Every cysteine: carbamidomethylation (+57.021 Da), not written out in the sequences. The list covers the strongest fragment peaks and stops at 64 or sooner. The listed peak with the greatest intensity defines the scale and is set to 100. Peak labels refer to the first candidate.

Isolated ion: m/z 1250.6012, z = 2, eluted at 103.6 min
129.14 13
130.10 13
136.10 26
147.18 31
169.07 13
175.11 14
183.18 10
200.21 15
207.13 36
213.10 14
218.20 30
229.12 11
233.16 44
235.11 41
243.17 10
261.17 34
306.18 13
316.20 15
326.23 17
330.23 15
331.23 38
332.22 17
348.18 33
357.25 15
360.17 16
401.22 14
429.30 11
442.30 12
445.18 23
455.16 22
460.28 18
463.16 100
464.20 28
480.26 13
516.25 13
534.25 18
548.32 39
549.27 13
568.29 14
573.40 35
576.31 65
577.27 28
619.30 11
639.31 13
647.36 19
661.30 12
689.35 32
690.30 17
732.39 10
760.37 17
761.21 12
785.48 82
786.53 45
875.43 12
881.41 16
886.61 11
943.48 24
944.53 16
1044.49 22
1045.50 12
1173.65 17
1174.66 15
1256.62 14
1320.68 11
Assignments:
* 785.48 = y7
* 786.53 = y7 iso1
* 235.11 = b2
* 548.32 = b5-H2O
* 331.23 = y3
* 207.13 = a2
* 573.40 = y5
* 147.18 = y1
* 218.20 = y2
* 136.10 = immonium Y
* 943.48 = y9
* 1044.49 = y10
* 460.28 = y4
* 1173.65 = y11
* 944.53 = y9 iso1
* 881.41 = b8
* 200.21 = y2-H2O
* 1174.66 = y11 iso1
* 549.27 = b5-H2O iso1
* 129.14 = y1-H2O
* 306.18 = b3
* 1045.50 = y10 iso1
* 442.30 = y4-H2O
* 1320.68 = y12
* 886.61 = y8
Top hit: AYAPYSDLIWM(ox)ETGTPDLELAK [0.99]
PTMs: oxidation on M11 | Molecular formula: C114H170N24O37S | Calculated mass: 2499.1879 Da | Error: -0.0 ppm | Bonds covered: 14 of 21 | Neutral mass: 2499.188 Da | Residues the ladder does not order: A1-Y2, P4-L8, I9-W10, P16-D17

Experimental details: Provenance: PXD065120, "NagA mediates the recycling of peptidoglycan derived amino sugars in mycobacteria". Origin (species): Mycolicibacterium smegmatis. Digestion of the proteins employed trypsin. Mass spectrometer: Orbitrap Fusion. Fragment tolerance: 0.5 m/z.